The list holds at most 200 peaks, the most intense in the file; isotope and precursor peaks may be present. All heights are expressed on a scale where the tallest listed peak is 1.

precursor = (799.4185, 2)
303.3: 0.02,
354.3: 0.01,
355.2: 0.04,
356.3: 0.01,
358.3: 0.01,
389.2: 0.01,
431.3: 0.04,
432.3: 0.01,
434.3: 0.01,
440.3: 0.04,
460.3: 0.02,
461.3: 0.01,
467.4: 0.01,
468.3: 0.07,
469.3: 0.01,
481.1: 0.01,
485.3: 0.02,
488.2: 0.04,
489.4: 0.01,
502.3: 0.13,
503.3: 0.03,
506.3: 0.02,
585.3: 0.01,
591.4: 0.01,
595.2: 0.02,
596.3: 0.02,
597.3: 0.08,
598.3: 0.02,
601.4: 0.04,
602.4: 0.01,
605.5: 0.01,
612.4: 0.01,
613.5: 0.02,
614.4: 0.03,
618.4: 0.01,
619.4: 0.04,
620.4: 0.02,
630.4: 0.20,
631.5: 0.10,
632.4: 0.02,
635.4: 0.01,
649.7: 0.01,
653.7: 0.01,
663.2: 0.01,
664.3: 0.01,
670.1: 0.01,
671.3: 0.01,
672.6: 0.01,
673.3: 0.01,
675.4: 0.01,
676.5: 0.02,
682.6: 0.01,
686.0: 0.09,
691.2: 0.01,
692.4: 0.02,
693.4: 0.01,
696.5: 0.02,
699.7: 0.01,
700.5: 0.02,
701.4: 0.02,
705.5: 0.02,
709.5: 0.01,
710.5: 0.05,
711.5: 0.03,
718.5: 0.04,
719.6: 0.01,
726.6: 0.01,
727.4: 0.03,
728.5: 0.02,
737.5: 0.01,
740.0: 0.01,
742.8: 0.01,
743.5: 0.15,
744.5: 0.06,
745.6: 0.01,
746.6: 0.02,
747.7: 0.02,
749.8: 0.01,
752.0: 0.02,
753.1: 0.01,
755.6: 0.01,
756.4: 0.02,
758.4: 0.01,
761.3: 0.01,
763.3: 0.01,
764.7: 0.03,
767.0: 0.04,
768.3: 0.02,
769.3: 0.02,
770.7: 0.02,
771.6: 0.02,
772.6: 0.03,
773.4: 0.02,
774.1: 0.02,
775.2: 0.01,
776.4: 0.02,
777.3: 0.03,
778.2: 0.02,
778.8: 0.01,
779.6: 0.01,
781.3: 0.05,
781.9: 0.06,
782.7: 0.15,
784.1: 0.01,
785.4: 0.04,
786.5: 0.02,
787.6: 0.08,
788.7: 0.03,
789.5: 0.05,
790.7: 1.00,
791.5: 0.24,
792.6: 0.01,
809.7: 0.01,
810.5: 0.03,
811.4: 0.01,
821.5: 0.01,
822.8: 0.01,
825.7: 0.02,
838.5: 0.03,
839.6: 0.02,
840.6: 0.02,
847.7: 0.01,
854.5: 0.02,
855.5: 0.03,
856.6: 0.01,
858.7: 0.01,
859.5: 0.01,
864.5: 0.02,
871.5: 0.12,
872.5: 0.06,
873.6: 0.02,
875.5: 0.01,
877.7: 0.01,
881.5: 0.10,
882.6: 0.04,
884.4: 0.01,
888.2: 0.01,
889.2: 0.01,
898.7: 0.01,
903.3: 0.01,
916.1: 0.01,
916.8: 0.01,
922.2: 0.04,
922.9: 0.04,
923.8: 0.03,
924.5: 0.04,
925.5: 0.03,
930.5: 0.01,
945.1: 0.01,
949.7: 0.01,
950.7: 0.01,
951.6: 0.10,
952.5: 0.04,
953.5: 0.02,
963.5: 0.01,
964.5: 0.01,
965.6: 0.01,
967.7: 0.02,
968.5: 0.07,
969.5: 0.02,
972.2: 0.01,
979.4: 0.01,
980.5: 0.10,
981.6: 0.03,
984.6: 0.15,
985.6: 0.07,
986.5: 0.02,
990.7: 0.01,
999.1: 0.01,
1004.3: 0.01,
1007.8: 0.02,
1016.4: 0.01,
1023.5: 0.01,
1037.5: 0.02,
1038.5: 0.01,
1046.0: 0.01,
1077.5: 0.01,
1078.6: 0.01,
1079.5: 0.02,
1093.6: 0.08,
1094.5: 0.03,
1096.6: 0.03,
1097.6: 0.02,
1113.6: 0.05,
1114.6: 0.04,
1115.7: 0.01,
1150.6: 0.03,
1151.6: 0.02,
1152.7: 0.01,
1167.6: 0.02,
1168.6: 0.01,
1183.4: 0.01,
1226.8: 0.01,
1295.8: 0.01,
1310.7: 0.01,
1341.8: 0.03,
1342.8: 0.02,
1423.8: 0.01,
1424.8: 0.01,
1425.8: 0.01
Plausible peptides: {"QQDLELQIQAQQR": "99%"}
Modifications: none; Elemental formula: C66H112N22O24; Monoisotopic mass: 1596.8220 Da; Precursor mass error: +0.3 ppm; Intensity explained: 46%; Cleavages seen: 8 of 12; Precursor neutral mass: 1596.822 Da; Order taken from the database: D3-L4, Q11-R13
Marked peaks:
  355.2 b3-NH3
  356.3 b3-NH3 13C
  431.3 y3
  432.3 y3 13C
  468.3 b4-NH3
  469.3 b4-NH3 13C
  502.3 y4
  503.3 y4 13C
  597.3 b5-NH3
  598.3 b5-NH3 13C
  614.4 b5
  630.4 y5
  631.5 y5 13C
  710.5 b6-NH3
  711.5 b6-NH3 13C
  727.4 b6
  728.5 b6 13C
  743.5 y6
  744.5 y6 13C
  790.7 parent-H2O++
  838.5 b7-NH3
  855.5 b7
  856.6 b7 13C
  871.5 y7
  872.5 y7 13C
  951.6 b8-NH3
  952.5 b8-NH3 13C
  967.7 y8-NH3
  968.5 b8
  969.5 b8 13C
  984.6 y8
  985.6 y8 13C
  1113.6 y9
  1114.6 y9 13C
  1150.6 b10-NH3
  1151.6 b10-NH3 13C
  1341.8 y11
  1342.8 y11 13C

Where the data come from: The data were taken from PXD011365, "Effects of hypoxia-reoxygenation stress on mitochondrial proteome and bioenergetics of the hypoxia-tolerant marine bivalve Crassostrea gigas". The sample was obtained from Magallana gigas. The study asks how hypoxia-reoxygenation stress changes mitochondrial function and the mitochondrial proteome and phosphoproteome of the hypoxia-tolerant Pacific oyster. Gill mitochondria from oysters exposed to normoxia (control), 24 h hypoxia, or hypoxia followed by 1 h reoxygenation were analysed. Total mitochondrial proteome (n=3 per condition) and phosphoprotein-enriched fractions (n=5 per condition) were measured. Digestion protease: trypsin. Fragments were measured at unit resolution, so match them within 0.5 m/z.